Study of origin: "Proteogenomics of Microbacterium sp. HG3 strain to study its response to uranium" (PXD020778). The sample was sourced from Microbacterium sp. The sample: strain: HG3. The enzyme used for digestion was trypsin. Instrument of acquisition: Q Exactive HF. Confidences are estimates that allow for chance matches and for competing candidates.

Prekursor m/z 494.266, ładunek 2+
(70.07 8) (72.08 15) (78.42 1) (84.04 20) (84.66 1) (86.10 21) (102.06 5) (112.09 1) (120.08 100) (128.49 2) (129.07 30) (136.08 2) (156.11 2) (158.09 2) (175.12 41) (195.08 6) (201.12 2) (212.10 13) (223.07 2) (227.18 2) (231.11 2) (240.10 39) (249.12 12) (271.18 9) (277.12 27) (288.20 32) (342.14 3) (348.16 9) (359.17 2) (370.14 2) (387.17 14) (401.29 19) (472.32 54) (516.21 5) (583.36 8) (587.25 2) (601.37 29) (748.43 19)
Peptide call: [-17.0265]-QQFEAILR - 0.99
Formula: C45H70N12O13 | Share of listed intensity explained: 87% | Backbone bonds with an ion: 6 of 7 | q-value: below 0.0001 | Precursor neutral mass: 986.517 Da
Ions assigned:
  84.04 a1
  86.10 immonium L/I
  102.06 immonium E
  112.09 immonium R-NH3
  120.08 immonium F
  158.09 y1-NH3
  175.12 y1
  212.10 a2
  223.07 b2-NH3
  227.18 internal IL
  240.10 b2
  249.12 internal FE-CO
  271.18 y2-NH3
  277.12 internal FE
  288.20 y2
  348.16 internal FEA
  359.17 a3
  370.14 b3-NH3
  387.17 b3
  401.29 y3
  472.32 y4
  516.21 b4
  583.36 y5-H2O
  587.25 b5
  601.37 y5
  748.43 y6